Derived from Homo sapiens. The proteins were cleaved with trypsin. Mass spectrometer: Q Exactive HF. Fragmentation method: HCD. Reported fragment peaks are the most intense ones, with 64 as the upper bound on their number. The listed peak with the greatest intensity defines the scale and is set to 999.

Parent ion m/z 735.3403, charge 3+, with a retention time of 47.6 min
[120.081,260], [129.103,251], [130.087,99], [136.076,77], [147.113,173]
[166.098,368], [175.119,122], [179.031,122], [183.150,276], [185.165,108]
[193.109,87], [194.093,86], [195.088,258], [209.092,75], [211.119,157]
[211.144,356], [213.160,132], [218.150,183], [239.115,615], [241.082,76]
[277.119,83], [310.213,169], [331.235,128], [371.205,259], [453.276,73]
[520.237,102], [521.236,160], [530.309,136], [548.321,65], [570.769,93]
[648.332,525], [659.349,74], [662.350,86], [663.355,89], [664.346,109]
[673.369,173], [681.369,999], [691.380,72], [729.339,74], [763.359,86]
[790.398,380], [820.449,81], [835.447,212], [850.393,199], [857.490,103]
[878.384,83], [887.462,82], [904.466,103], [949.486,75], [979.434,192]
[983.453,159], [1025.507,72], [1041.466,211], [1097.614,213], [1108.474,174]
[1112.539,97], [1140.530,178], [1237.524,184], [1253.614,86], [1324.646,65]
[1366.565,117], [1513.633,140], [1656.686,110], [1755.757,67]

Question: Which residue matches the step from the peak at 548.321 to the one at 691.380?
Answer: Subtraction gives 143.059, which matches the residue mass of glutamate (E) with methylation (143.058).

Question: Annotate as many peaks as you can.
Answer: Imm-F (120.08), a(2) (211.12), b(2) (239.12), int. PLV (310.21), y(4) (520.24), b(5)-H2O (530.31), b(5) (548.32), y(5) (648.33), b(6)-H2O (673.37), b(6) (691.38), precursor-H2O+++ (729.34), y(6) (763.36), y(7) (850.39), y(14)++ (878.38), b(8)-H2O (949.49), y(8) (979.43), y(16)++ (983.45), y(9) (1108.47), y(10) (1237.52), y(11) (1366.57), y(12) (1513.63), y(13) (1656.69), y(14) (1755.76)

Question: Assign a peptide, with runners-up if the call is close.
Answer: HTPLVE(me)FEEEESDKRESE
How sure: good, 90%

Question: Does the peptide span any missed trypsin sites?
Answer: The count is 2, after K14 and R15.

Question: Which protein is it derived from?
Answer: Methylcrotonoyl-CoA carboxylase subunit alpha, mitochondrial (MCCC1, Q96RQ3), residues 708 to 725.